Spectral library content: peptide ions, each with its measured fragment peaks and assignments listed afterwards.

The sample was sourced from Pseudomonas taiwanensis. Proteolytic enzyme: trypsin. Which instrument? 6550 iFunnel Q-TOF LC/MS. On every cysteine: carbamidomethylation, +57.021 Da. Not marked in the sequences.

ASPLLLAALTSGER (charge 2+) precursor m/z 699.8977
{70.064, 0.15} (immonium P), {72.080, 0.22}, {86.095, 0.33} (immonium L/I), {136.074, 0.12}, {143.115, 0.09}, {157.097, 0.12}, {159.075, 0.21} (b(2)), {169.132, 0.09}, {171.110, 0.19}, {175.116, 0.18} (y(1)),
{181.094, 0.10}, {183.140, 0.44}, {185.163, 0.11}, {201.121, 0.08}, {211.144, 0.24} (int PL), {226.119, 0.09}, {238.118, 0.15} (b(3)-H2O), {256.129, 0.27} (b(3)), {273.133, 0.12}, {280.167, 0.10},
{324.229, 0.32} (int PLL), {341.217, 0.30} (a(4)), {342.246, 0.11}, {352.683, 0.10}, {361.179, 0.15} (y(3)), {369.218, 0.48} (b(4)), {370.214, 0.09}, {411.702, 0.09}, {437.313, 0.09} (int PLLL), {448.215, 0.30} (y(4)),
{464.284, 0.11} (b(5)-H2O), {471.236, 0.11}, {482.300, 0.58} (b(5)), {524.346, 0.17}, {544.818, 0.09}, {549.264, 0.48} (y(5)), {550.276, 0.12}, {568.444, 0.17}, {577.374, 0.09} (b(6)-H2O), {578.374, 0.10},
{579.383, 0.13} (int PLLLAA), {595.380, 0.58} (b(6)), {620.868, 0.63} (y(12)^2+), {629.321, 0.09}, {652.132, 0.14}, {662.349, 0.64} (y(6)), {665.323, 0.12}, {666.420, 0.15} (b(7)), {702.323, 0.16}, {702.820, 0.20},
{703.377, 0.33}, {719.443, 0.09} (b(8)-H2O), {733.383, 0.46} (y(7)), {737.477, 0.09}, {739.312, 0.09}, {739.722, 0.09}, {753.872, 0.10}, {804.421, 1.00} (y(8)), {892.936, 0.11}, {917.506, 0.58} (y(9)),
{934.583, 0.09}, {935.586, 0.09}, {952.586, 0.09}, {1030.593, 0.35} (y(10))
Probability correct: 99%

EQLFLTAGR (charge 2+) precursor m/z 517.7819
{70.064, 0.08}, {72.081, 0.25}, {84.053, 0.27}, {86.096, 0.76} (immonium L/I), {101.071, 0.08} (immonium Q), {102.055, 0.08} (a(1)), {120.080, 0.48} (immonium F), {129.070, 0.45}, {139.051, 0.07}, {143.117, 0.14},
{147.076, 0.07}, {149.076, 0.07}, {171.111, 0.19}, {175.118, 0.22} (y(1)), {178.050, 0.05}, {215.121, 0.13}, {229.153, 0.08}, {232.141, 0.21} (y(2)), {233.160, 0.40}, {240.099, 0.67} (b(2)-H2O),
{241.095, 0.11}, {243.146, 0.07}, {258.111, 0.73} (b(2)), {259.110, 0.09}, {261.161, 0.51} (int LF), {280.174, 0.06}, {303.177, 0.28} (y(3)), {325.185, 0.25}, {353.181, 0.65} (b(3)-H2O), {360.224, 0.05},
{363.208, 0.07}, {375.192, 0.07}, {377.203, 0.08}, {395.176, 0.05}, {404.224, 0.72} (y(4)), {415.224, 0.07}, {419.757, 0.06}, {434.716, 0.06}, {445.272, 0.05}, {455.200, 0.07},
{472.249, 0.10}, {474.242, 0.05}, {480.229, 0.05}, {496.803, 0.07}, {499.765, 0.09}, {500.270, 0.23}, {500.751, 0.05}, {501.253, 0.19}, {502.277, 0.11}, {508.771, 0.10} (parent-H2O^2+),
{509.784, 0.08}, {511.230, 0.05}, {519.795, 0.13}, {520.330, 1.00}, {520.761, 0.07}, {521.292, 0.18}, {521.777, 0.06}, {616.382, 0.06}, {639.338, 0.07}, {664.378, 0.70} (y(6)),
{729.454, 0.12}, {758.490, 0.07}, {777.462, 0.43} (y(7)), {890.510, 0.06}
Probability correct: 99%

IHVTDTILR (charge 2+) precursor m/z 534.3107
{70.065, 0.10}, {86.096, 0.41} (immonium L/I), {101.070, 0.10}, {110.071, 0.17} (immonium H), {120.079, 0.15}, {130.107, 0.07}, {136.075, 0.56}, {143.117, 0.13}, {144.122, 0.07}, {148.114, 0.06},
{156.110, 0.07}, {159.076, 0.40}, {166.060, 0.56}, {175.105, 0.24}, {185.166, 0.07}, {187.071, 0.26}, {188.142, 0.06}, {199.180, 0.11}, {209.139, 0.11}, {213.160, 0.08},
{215.137, 0.06}, {223.155, 0.15} (a(2)), {234.123, 0.44}, {237.131, 0.06}, {251.150, 0.85} (b(2)), {252.149, 0.13}, {288.206, 0.06} (y(2)), {333.153, 0.09}, {343.201, 0.06}, {350.193, 0.20},
{372.176, 0.08}, {403.201, 0.06}, {411.648, 0.08}, {432.226, 0.14}, {432.734, 0.08}, {441.235, 0.10}, {441.734, 0.16}, {451.734, 0.06}, {471.715, 0.06}, {477.773, 0.30} (y(8)^2+),
{485.717, 0.08}, {489.230, 0.07}, {500.588, 0.09}, {502.336, 0.14} (y(4)), {504.607, 0.06}, {518.556, 0.08}, {520.477, 0.08}, {521.762, 0.07}, {525.799, 0.07} (parent-NH3^2+), {529.722, 0.06},
{536.294, 0.16}, {537.296, 0.17}, {618.356, 0.06}, {631.366, 0.07}, {695.850, 0.08}, {718.406, 0.42} (y(6)), {727.361, 0.06}, {747.360, 0.09}, {817.477, 1.00} (y(7)), {881.464, 0.18},
{883.469, 0.09}, {887.495, 0.07}, {907.887, 0.06}, {954.542, 0.09} (y(8))
Probability correct: 99%